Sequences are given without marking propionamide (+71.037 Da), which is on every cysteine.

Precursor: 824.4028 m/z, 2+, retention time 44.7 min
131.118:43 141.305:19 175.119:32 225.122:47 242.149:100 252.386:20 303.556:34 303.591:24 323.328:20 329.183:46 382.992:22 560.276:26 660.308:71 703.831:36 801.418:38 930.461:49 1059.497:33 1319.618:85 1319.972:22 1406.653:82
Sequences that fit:
  LQSPYEEQLEQQR | 99%
Formula: C70H110N20O26
Calculated mass: 1646.7900 Da
Mass error: +0.6 ppm
Backbone bonds with an ion: 7 of 12
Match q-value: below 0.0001
Protein: Golgi integral membrane protein 4 (GOLIM4, E1BAB5)
Protein positions: 402-414
Taxon: Bos taurus
Measured neutral mass: 1646.791 Da
Peak annotations: y1 +R = 175.119; y4 +EQQ = 560.276; y6 +QL = 801.418; y7 +E = 930.461; y8 +E = 1059.497; y10 +PY = 1319.618; y10(2+) = 660.308; y11 +S = 1406.653; y11(2+) = 703.831; b2 +LQ = 242.149; b3 +S = 329.183; b2-NH3 = 225.122

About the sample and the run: The sample material stems from Bos taurus. Conditions of this sample: strain: German Holstein; material: kidney cortex and medulla; medium: total mixed ration, 15% crude protein. Peptides were generated by digestion with trypsin. The measurements were made on Q Exactive HF.